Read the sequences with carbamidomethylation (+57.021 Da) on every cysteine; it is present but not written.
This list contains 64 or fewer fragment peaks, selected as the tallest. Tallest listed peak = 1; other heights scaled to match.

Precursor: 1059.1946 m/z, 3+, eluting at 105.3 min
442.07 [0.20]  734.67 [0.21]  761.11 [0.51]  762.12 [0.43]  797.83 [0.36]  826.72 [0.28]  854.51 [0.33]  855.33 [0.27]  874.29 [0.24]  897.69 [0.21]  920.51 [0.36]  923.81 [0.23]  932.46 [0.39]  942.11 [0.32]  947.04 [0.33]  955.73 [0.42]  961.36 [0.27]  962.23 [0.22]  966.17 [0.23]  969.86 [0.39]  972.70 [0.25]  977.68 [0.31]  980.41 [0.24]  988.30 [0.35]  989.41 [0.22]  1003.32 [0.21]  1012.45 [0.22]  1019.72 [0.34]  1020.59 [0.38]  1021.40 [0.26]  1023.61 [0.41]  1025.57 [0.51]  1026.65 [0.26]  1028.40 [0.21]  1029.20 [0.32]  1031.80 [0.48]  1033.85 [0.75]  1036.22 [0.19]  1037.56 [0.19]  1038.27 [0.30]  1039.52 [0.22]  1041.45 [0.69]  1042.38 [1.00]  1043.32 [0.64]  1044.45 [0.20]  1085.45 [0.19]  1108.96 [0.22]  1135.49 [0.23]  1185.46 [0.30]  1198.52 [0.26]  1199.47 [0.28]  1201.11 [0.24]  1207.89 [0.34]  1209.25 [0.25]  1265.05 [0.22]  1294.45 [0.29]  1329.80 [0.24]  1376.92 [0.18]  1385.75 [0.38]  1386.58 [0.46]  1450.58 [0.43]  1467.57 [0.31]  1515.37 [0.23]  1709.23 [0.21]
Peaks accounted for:
y7	874.29
y8 +Y	1037.56
y22^2+	1265.05
y24^2+ +EL	1385.75
b14^2+	854.51
b18^2+	1019.72
b26^2+	1515.37
y24-H2O^2+	1376.92
b9-H2O	1041.45
Shortlist:
- YELELRPTGEVEQYSATATYELLKEDK (very likely, 90%)
- EDPLKDLNDLAQELISSGTFNIDQIEEK at M+1 (long shot, 5%)
More than one sequence is compatible with the scan.
Molecular formula: C141H219N33O50 | Matched intensity: 14% | Bonds covered: 7 of 26 | Precursor neutral mass: 3174.562 Da | Order taken from the database: Y1-L3, E4-L5, R6-Y14, S15-A18, E21-D26

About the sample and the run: The digesting enzyme was trypsin. Peptides were fragmented with CID. Fragments were measured at unit resolution, so match them within 0.5 m/z.